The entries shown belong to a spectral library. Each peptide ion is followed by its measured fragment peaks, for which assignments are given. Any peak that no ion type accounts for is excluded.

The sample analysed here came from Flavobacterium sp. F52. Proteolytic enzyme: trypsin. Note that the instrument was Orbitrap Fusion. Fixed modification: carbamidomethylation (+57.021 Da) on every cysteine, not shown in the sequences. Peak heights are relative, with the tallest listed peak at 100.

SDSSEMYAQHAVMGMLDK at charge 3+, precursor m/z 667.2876
{290.098, 10} <b3+>;
{359.117, 3} <b4-H2O+>;
{478.174, 5} <a5+>;
{488.159, 3} <b5-H2O+>;
{501.245, 14} <y9++>;
{506.171, 10} <b5+>;
{556.274, 4} <y10-H2O++>;
{563.292, 5} <y5+>;
{595.729, 4} <b11-NH3++>;
{599.937, 18} <y16+++>;
{600.800, 12} <y11++>;
{637.218, 5} <b6+>;
{661.286, 24} <p-H2O+++>;
{661.618, 34} <p-NH3+++>;
{682.325, 34} <y12++>;
{682.826, 40} <y12++ M+1>;
{694.322, 9} <y6+>;
{747.847, 49} <y13++>;
{793.396, 8} <y7+>;
{803.362, 8} <y14-H2O++>;
{803.864, 11} <y14-NH3++>;
{812.366, 15} <y14++>;
{847.379, 8} <y15-NH3++>;
{855.885, 40} <y15++>;
{890.394, 5} <y16-H2O++>;
{899.398, 100} <y16++>;
{947.905, 5} <y17-H2O++>;
{956.912, 4} <y17++>
Confidence: 99%